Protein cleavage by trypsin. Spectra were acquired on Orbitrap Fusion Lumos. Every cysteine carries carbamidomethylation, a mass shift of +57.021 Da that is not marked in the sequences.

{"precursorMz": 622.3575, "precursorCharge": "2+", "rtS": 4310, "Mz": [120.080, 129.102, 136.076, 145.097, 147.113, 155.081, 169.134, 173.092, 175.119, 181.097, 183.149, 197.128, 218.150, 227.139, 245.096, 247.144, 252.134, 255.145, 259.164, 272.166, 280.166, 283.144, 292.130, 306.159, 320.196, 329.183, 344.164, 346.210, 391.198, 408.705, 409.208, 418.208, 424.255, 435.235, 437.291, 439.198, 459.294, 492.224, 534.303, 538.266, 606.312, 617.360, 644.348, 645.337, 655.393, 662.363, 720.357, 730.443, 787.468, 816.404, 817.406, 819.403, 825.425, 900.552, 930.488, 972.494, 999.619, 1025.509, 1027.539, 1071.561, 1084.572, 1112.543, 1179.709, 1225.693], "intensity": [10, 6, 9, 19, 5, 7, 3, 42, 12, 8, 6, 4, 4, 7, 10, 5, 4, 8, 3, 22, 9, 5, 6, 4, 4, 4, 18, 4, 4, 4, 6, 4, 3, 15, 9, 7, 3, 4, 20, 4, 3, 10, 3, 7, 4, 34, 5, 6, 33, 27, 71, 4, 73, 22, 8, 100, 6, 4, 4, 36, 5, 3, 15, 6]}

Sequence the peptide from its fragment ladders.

Neutral precursor mass: 1242.700 Da, from m/z 622.3575 at charge 2+.

y-ion ladder, read starting at the C-terminus, from H2O plus a proton (19.018):
y1 147.113: +128.095 = K
y2 218.150: +71.037 = A
y3 346.210: +128.060 = Q
y4 459.294: +113.084 = L/I
y6 617.360: +158.066 = tentatively A + S, or G + T, order unknown
y7 730.443: +113.083 = L/I
y8 787.468: +57.025 = G
y9 900.552: +113.084 = L/I
y10 999.619: +99.067 = V
Delta (MH+ - last y): 244.09 = tentatively D + E, or M(+15.99) + P, order unknown

Start at 1.007 (a proton) and follow the b series from the N-terminus:
b2 245.096: +244.089 = tentatively D + E, or M(+15.99) + P, order unknown
b3 344.164: +99.068 = V

Reading, N- to C-terminus: <244.089>VLGL<158.066>LQAK (unresolved stretches are given as masses). Leu and Ile weigh the same, so both are written L.

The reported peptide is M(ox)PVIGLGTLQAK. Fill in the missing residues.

M(ox)P weighs 244.088, for the gap of 244.089.
GT weighs 158.069, for the gap of 158.066.
The peptide's calculated mass is 1242.701 Da.

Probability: 0.99
Annotation:
129.10: y1-H2O
147.11: y1
181.10: b2-CH4SO
218.15: y2
245.10: b2
280.17: b3-CH4SO
329.18: y3-NH3
344.16: b3
346.21: y3
459.29: y4
617.36: y6
730.44: y7
787.47: y8
900.55: y9
999.62: y10
Probably co-isolated: TAVFYQVYPR [z=2] - b2 173.09, y1 175.12, y3 435.24, y4 534.30, y5 662.36, y6 825.43, y7 972.49, y8 1071.56